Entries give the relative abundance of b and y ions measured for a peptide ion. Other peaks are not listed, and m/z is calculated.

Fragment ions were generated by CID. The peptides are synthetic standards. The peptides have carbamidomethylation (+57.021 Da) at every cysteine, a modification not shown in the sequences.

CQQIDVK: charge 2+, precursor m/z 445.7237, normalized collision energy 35
(147.113 : 0.40) [y1]
(246.181 : 1.00) [y2]
(289.096 : 0.50) [b2]
(361.208 : 0.77) [y3]
(365.708 : 0.21) [y6²⁺]
(474.292 : 0.38) [y4]
(530.239 : 0.38) [b4]
(602.351 : 0.69) [y5]
(645.266 : 1.00) [b5]
(730.409 : 0.04) [y6]
(744.334 : 0.46) [b6]

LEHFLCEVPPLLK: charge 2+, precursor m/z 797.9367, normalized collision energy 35
(243.134 : 0.01) [b2]
(260.197 : 0.03) [y2]
(333.731 : 0.01) [y6²⁺]
(373.281 : 0.02) [y3]
(380.193 : 0.10) [b3]
(398.252 : 0.02) [y7²⁺]
(470.334 : 0.07) [y4]
(514.747 : 0.03) [b8²⁺]
(527.261 : 0.07) [b4]
(563.273 : 0.01) [b9²⁺]
(567.386 : 0.94) [y5]
(640.345 : 0.21) [b5]
(666.455 : 0.19) [y6]
(668.342 : 0.10) [b11²⁺]
(676.873 : 0.72) [y11²⁺]
(724.884 : 0.16) [b12²⁺]
(741.395 : 0.11) [y12²⁺]
(800.376 : 0.01) [b6]
(929.419 : 0.20) [b7]
(955.528 : 0.45) [y8]
(1028.487 : 1.00) [b8]
(1068.612 : 0.36) [y9]
(1125.540 : 0.03) [b9]
(1215.681 : 0.23) [y10]
(1352.740 : 0.01) [y11]
(1448.761 : 0.09) [b12]
(1481.782 : 0.01) [y12]

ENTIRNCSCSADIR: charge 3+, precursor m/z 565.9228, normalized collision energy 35
(175.119 : 0.05) [y1]
(202.119 : 0.01) [y3²⁺]
(244.093 : 0.04) [b2]
(281.153 : 0.05) [y5²⁺]
(288.203 : 0.98) [y2]
(307.666 : 0.01) [b5²⁺]
(345.140 : 0.02) [b3]
(361.169 : 0.12) [y6²⁺]
(364.688 : 0.10) [b6²⁺]
(403.230 : 0.22) [y3]
(404.685 : 0.10) [y7²⁺]
(444.703 : 0.02) [b7²⁺]
(458.225 : 0.02) [b4]
(474.267 : 0.26) [y4]
(484.700 : 0.10) [y8²⁺]
(488.219 : 0.12) [b8²⁺]
(541.721 : 0.29) [y9²⁺]
(561.299 : 0.14) [y5]
(614.326 : 0.02) [b5]
(619.772 : 1.00) [y10²⁺]
(647.269 : 0.02) [b11²⁺]
(676.314 : 0.26) [y11²⁺]
(704.783 : 0.57) [b12²⁺]
(721.330 : 0.52) [y6]
(726.838 : 0.38) [y12²⁺]
(728.369 : 0.13) [b6]
(761.325 : 0.02) [b13²⁺]
(783.859 : 0.01) [y13²⁺]
(808.362 : 0.20) [y7]
(888.399 : 0.03) [b7]
(968.392 : 0.01) [y8]
(975.431 : 0.01) [b8]
(1082.435 : 0.01) [y9]
(1135.462 : 0.01) [b9]
(1293.531 : 0.01) [b11]

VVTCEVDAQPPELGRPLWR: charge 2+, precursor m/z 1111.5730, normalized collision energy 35
(361.198 : 0.01) [y2]
(460.222 : 0.01) [b4]
(474.282 : 0.01) [y3]
(562.322 : 0.01) [y9²⁺]
(571.335 : 0.11) [y4]
(589.265 : 0.03) [b5]
(610.849 : 0.14) [y10²⁺]
(674.878 : 0.01) [y11²⁺]
(688.333 : 0.02) [b6]
(710.396 : 1.00) [y12²⁺]
(727.436 : 0.01) [y5]
(784.458 : 0.01) [y6]
(803.360 : 0.04) [b7]
(817.444 : 0.05) [y14²⁺]
(826.409 : 0.01) [b15²⁺]
(874.398 : 0.03) [b8]
(897.542 : 0.09) [y7]
(931.477 : 0.01) [b17²⁺]
(961.981 : 0.01) [y16²⁺]
(1002.456 : 0.03) [b9]
(1012.505 : 0.02) [y17²⁺]
(1024.517 : 0.01) [b18²⁺]
(1026.584 : 0.01) [y8]
(1062.039 : 0.01) [y18²⁺]
(1099.509 : 0.01) [b10]
(1123.637 : 0.02) [y9]
(1196.562 : 0.01) [b11]
(1220.690 : 0.12) [y10]
(1325.604 : 0.01) [b12]
(1348.748 : 0.01) [y11]
(1419.786 : 0.10) [y12]
(1438.688 : 0.01) [b13]
(1495.710 : 0.01) [b14]
(1534.812 : 0.01) [y13]
(1633.881 : 0.01) [y14]
(1651.811 : 0.05) [b15]
(1748.864 : 0.01) [b16]
(1762.923 : 0.01) [y15]
(1861.948 : 0.01) [b17]

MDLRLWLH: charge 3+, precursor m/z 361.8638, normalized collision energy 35
(135.084 : 0.01) [y2²⁺]
(156.077 : 0.02) [y1]
(228.124 : 0.01) [y3²⁺]
(247.075 : 0.03) [b2]
(258.634 : 0.01) [b4²⁺]
(269.161 : 0.01) [y2]
(315.176 : 0.01) [b5²⁺]
(362.716 : 0.01) [y5²⁺]
(408.215 : 0.01) [b6²⁺]
(419.258 : 0.27) [y6²⁺]
(455.240 : 0.01) [y3]
(464.757 : 0.01) [b7²⁺]
(476.772 : 1.00) [y7²⁺]
(516.260 : 0.01) [b4]
(568.324 : 0.01) [y4]
(629.344 : 0.01) [b5]
(724.425 : 0.01) [y5]
(815.423 : 0.01) [b6]

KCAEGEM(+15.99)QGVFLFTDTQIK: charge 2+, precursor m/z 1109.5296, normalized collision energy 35
(360.170 : 0.01) [b3]
(388.255 : 0.06) [y3]
(489.213 : 1.00) [b4]
(489.303 : 1.00) [y4]
(504.200 : 0.03) [b9²⁺]
(546.234 : 0.04) [b5]
(553.734 : 0.02) [b10²⁺]
(604.330 : 0.24) [y5]
(606.337 : 0.07) [y10²⁺]
(627.268 : 0.06) [b11²⁺]
(675.277 : 0.29) [b6]
(683.810 : 0.01) [b12²⁺]
(705.378 : 0.60) [y6]
(757.344 : 0.04) [b13²⁺]
(772.395 : 0.06) [y13²⁺]
(822.312 : 0.23) [b7]
(836.916 : 0.03) [y14²⁺]
(852.446 : 0.94) [y7]
(915.906 : 0.10) [b16²⁺]
(929.948 : 0.05) [y16²⁺]
(950.371 : 0.18) [b8]
(965.467 : 0.49) [y17²⁺]
(965.530 : 0.49) [y8]
(979.935 : 0.18) [b17²⁺]
(1007.392 : 0.13) [b9]
(1036.477 : 0.35) [b18²⁺]
(1045.482 : 0.58) [y18²⁺]
(1112.599 : 0.18) [y9]
(1211.667 : 0.21) [y10]
(1253.529 : 0.37) [b11]
(1268.688 : 0.49) [y11]
(1366.613 : 0.58) [b12]
(1396.747 : 0.47) [y12]
(1513.681 : 0.45) [b13]
(1543.782 : 0.32) [y13]
(1614.729 : 0.07) [b14]
(1672.825 : 0.03) [y14]
(1729.756 : 0.70) [b15]
(1729.847 : 0.70) [y15]
(1830.804 : 0.02) [b16]
(1929.926 : 0.13) [y17]
(1958.862 : 0.05) [b17]

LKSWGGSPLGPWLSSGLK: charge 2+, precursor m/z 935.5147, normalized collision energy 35
(317.218 : 0.03) [y3]
(329.218 : 0.02) [b3]
(404.250 : 0.04) [y4]
(491.282 : 0.10) [y5]
(492.269 : 0.04) [b10²⁺]
(515.298 : 0.04) [b4]
(529.306 : 0.01) [y10²⁺]
(572.319 : 0.03) [b5]
(577.832 : 0.02) [y11²⁺]
(604.366 : 0.06) [y6]
(621.348 : 0.02) [y12²⁺]
(629.341 : 0.04) [b6]
(633.835 : 0.01) [b12²⁺]
(649.859 : 0.01) [y13²⁺]
(678.370 : 0.02) [y14²⁺]
(690.377 : 0.02) [b13²⁺]
(716.373 : 0.16) [b7]
(733.893 : 0.01) [b14²⁺]
(771.409 : 0.05) [y15²⁺]
(777.409 : 0.02) [b15²⁺]
(790.446 : 0.03) [y7]
(805.920 : 0.08) [b16²⁺]
(813.425 : 0.04) [b8]
(814.925 : 0.11) [y16²⁺]
(862.462 : 0.08) [b17²⁺]
(878.973 : 0.16) [y17²⁺]
(887.499 : 0.20) [y8]
(926.509 : 1.00) [b9]
(944.520 : 0.26) [y9]
(983.531 : 0.07) [b10]
(1057.604 : 0.06) [y10]
(1080.584 : 0.02) [b11]
(1154.657 : 0.63) [y11]
(1241.689 : 0.13) [y12]
(1266.663 : 0.04) [b12]
(1298.710 : 0.14) [y13]
(1355.732 : 0.27) [y14]
(1379.747 : 0.11) [b13]
(1466.779 : 0.04) [b14]
(1541.811 : 0.09) [y15]
(1553.811 : 0.01) [b15]
(1610.833 : 0.05) [b16]
(1628.843 : 0.21) [y16]
(1723.917 : 0.05) [b17]
(1756.938 : 0.01) [y17]

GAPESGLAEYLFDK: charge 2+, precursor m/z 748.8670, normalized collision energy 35
(226.119 : 0.01) [b3]
(262.140 : 0.01) [y2]
(355.161 : 0.01) [b4]
(409.208 : 0.02) [y3]
(442.193 : 0.01) [b5]
(443.221 : 0.01) [y7²⁺]
(499.215 : 0.01) [b6]
(522.292 : 0.02) [y4]
(571.790 : 0.01) [y10²⁺]
(612.299 : 0.02) [b7]
(636.311 : 0.01) [y11²⁺]
(683.336 : 0.02) [b8]
(684.838 : 1.00) [y12²⁺]
(685.356 : 1.00) [y5]
(720.356 : 0.01) [y13²⁺]
(812.378 : 0.02) [b9]
(814.398 : 0.03) [y6]
(885.435 : 0.06) [y7]
(975.442 : 0.02) [b10]
(998.519 : 0.02) [y8]
(1055.541 : 0.04) [y9]
(1088.526 : 0.03) [b11]
(1142.573 : 0.03) [y10]
(1235.594 : 0.01) [b12]
(1271.615 : 0.01) [y11]
(1350.621 : 0.01) [b13]
(1368.668 : 0.01) [y12]

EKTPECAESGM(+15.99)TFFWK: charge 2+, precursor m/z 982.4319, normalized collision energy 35
(333.192 : 0.12) [y2]
(359.193 : 0.18) [b3]
(456.245 : 0.02) [b4]
(473.203 : 0.01) [b8²⁺]
(480.261 : 0.18) [y3]
(510.236 : 0.01) [y8²⁺]
(545.229 : 0.01) [b10²⁺]
(585.288 : 0.04) [b5]
(610.276 : 0.01) [y10²⁺]
(618.747 : 0.01) [b11²⁺]
(627.329 : 0.11) [y4]
(669.271 : 0.01) [b12²⁺]
(690.292 : 0.05) [y11²⁺]
(728.377 : 0.16) [y5]
(742.805 : 0.01) [b13²⁺]
(745.319 : 0.04) [b6]
(754.813 : 0.04) [y12²⁺]
(803.339 : 0.89) [y13²⁺]
(816.339 : 0.10) [b14²⁺]
(816.356 : 0.10) [b7]
(853.863 : 0.46) [y14²⁺]
(875.412 : 0.05) [y6]
(909.379 : 0.24) [b15²⁺]
(917.911 : 0.17) [y15²⁺]
(932.433 : 0.40) [y7]
(945.398 : 0.12) [b8]
(1019.466 : 0.41) [y8]
(1032.430 : 0.05) [b9]
(1089.452 : 0.02) [b10]
(1148.508 : 0.20) [y9]
(1219.545 : 0.21) [y10]
(1236.487 : 0.02) [b11]
(1337.535 : 0.04) [b12]
(1379.576 : 0.33) [y11]
(1484.603 : 0.09) [b13]
(1508.618 : 0.05) [y12]
(1605.671 : 1.00) [y13]
(1631.672 : 0.13) [b14]
(1706.719 : 0.19) [y14]
(1817.751 : 0.03) [b15]
(1834.814 : 0.01) [y15]

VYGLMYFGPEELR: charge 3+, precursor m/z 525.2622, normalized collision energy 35
(175.119 : 0.29) [y1]
(209.126 : 0.02) [y3²⁺]
(263.139 : 0.02) [b2]
(273.648 : 0.01) [y4²⁺]
(288.203 : 1.00) [y2]
(320.160 : 0.06) [b3]
(322.174 : 0.06) [y5²⁺]
(417.246 : 0.95) [y3]
(424.219 : 0.07) [y7²⁺]
(433.245 : 0.04) [b4]
(505.751 : 0.90) [y8²⁺]
(546.288 : 0.91) [y4]
(564.285 : 0.07) [b5]
(571.271 : 0.17) [y9²⁺]
(627.813 : 0.17) [y10²⁺]
(643.341 : 0.49) [y5]
(656.324 : 0.14) [y11²⁺]
(700.362 : 0.92) [y6]
(727.348 : 0.04) [b6]
(737.855 : 0.03) [y12²⁺]
(847.431 : 0.01) [y7]
(931.438 : 0.01) [b8]
(1010.494 : 0.01) [y8]
(1028.491 : 0.02) [b9]
(1141.535 : 0.02) [y9]
(1286.576 : 0.01) [b11]

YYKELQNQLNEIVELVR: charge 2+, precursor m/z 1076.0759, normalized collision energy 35
(327.134 : 0.02) [b2]
(387.271 : 0.14) [y3]
(455.229 : 0.06) [b3]
(486.280 : 0.01) [y8²⁺]
(516.314 : 0.31) [y4]
(534.261 : 0.02) [b8²⁺]
(584.271 : 0.28) [b4]
(590.803 : 0.01) [b9²⁺]
(606.851 : 0.01) [y10²⁺]
(615.382 : 0.36) [y5]
(647.825 : 0.01) [b10²⁺]
(697.356 : 0.20) [b5]
(712.346 : 0.01) [b11²⁺]
(727.902 : 0.01) [y12²⁺]
(728.466 : 0.32) [y6]
(784.444 : 0.01) [y13²⁺]
(825.414 : 0.21) [b6]
(848.965 : 0.01) [y14²⁺]
(857.509 : 0.23) [y7]
(882.944 : 0.01) [b14²⁺]
(913.013 : 1.00) [y15²⁺]
(939.457 : 0.14) [b7]
(939.486 : 0.14) [b15²⁺]
(971.552 : 0.60) [y8]
(1067.516 : 0.32) [b8]
(1084.636 : 0.48) [y9]
(1180.600 : 0.15) [b9]
(1212.695 : 0.39) [y10]
(1294.643 : 0.08) [b10]
(1326.738 : 0.86) [y11]
(1423.685 : 0.12) [b11]
(1454.796 : 0.61) [y12]
(1536.769 : 0.12) [b12]
(1567.880 : 0.48) [y13]
(1635.838 : 0.12) [b13]
(1696.923 : 0.32) [y14]
(1764.880 : 0.09) [b14]
(1825.018 : 0.02) [y15]
(1877.964 : 0.04) [b15]
(1977.033 : 0.10) [b16]
(1988.081 : 0.01) [y16]

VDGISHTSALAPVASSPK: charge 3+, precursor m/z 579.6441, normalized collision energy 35
(166.102 : 0.01) [y3²⁺]
(215.103 : 0.02) [b2]
(244.166 : 0.03) [y2]
(245.137 : 0.02) [y5²⁺]
(272.124 : 0.02) [b3]
(305.153 : 0.01) [b6²⁺]
(331.198 : 0.03) [y3]
(343.198 : 0.95) [y7²⁺]
(378.716 : 0.20) [y8²⁺]
(385.208 : 0.01) [b4]
(399.193 : 0.02) [b8²⁺]
(418.230 : 0.07) [y4]
(434.712 : 0.04) [b9²⁺]
(472.240 : 0.03) [b5]
(489.267 : 0.16) [y5]
(491.254 : 0.15) [b10²⁺]
(526.772 : 0.89) [b11²⁺]
(588.335 : 0.11) [y6]
(609.299 : 0.02) [b6]
(624.833 : 0.06) [b13²⁺]
(633.346 : 0.02) [y13²⁺]
(660.351 : 0.05) [b14²⁺]
(676.862 : 0.05) [y14²⁺]
(685.388 : 1.00) [y7]
(710.347 : 0.03) [b7]
(733.404 : 0.03) [y15²⁺]
(747.383 : 0.03) [b16²⁺]
(756.425 : 0.19) [y8]
(761.915 : 0.25) [y16²⁺]
(795.910 : 0.03) [b17²⁺]
(797.379 : 0.08) [b8]
(819.428 : 0.07) [y17²⁺]
(868.416 : 0.03) [b9]
(869.509 : 0.02) [y9]
(940.546 : 0.03) [y10]
(981.500 : 0.08) [b10]
(1027.578 : 0.01) [y11]
(1052.537 : 0.27) [b11]
(1128.626 : 0.01) [y12]
(1149.590 : 0.01) [b12]
(1265.685 : 0.01) [y13]

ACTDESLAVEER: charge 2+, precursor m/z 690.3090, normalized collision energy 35
(232.075 : 0.11) [b2]
(304.162 : 0.17) [y2]
(333.123 : 0.06) [b3]
(402.217 : 0.01) [y7²⁺]
(433.204 : 1.00) [y3]
(448.150 : 0.11) [b4]
(524.251 : 0.02) [y9²⁺]
(532.273 : 0.53) [y4]
(574.775 : 0.04) [y10²⁺]
(577.192 : 0.17) [b5]
(603.310 : 0.70) [y5]
(654.790 : 0.17) [y11²⁺]
(664.224 : 0.12) [b6]
(716.394 : 0.27) [y6]
(777.308 : 0.21) [b7]
(803.426 : 0.42) [y7]
(848.345 : 0.23) [b8]
(932.468 : 0.17) [y8]
(947.414 : 0.50) [b9]
(1047.495 : 0.24) [y9]
(1076.456 : 0.10) [b10]
(1148.543 : 0.49) [y10]
(1205.499 : 0.05) [b11]
(1308.574 : 0.01) [y11]

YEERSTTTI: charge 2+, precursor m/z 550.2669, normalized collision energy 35
(233.150 : 0.51) [y2]
(293.113 : 0.41) [b2]
(333.148 : 0.01) [b5²⁺]
(334.197 : 0.11) [y3]
(383.672 : 0.02) [b6²⁺]
(404.214 : 0.01) [y7²⁺]
(422.156 : 0.07) [b3]
(434.196 : 0.04) [b7²⁺]
(435.245 : 0.04) [y4]
(468.735 : 0.01) [y8²⁺]
(484.720 : 0.74) [b8²⁺]
(522.277 : 0.06) [y5]
(578.257 : 0.18) [b4]
(665.289 : 0.08) [b5]
(678.378 : 0.17) [y6]
(766.337 : 0.45) [b6]
(807.421 : 0.77) [y7]
(867.384 : 1.00) [b7]
(936.463 : 0.06) [y8]
(968.432 : 0.57) [b8]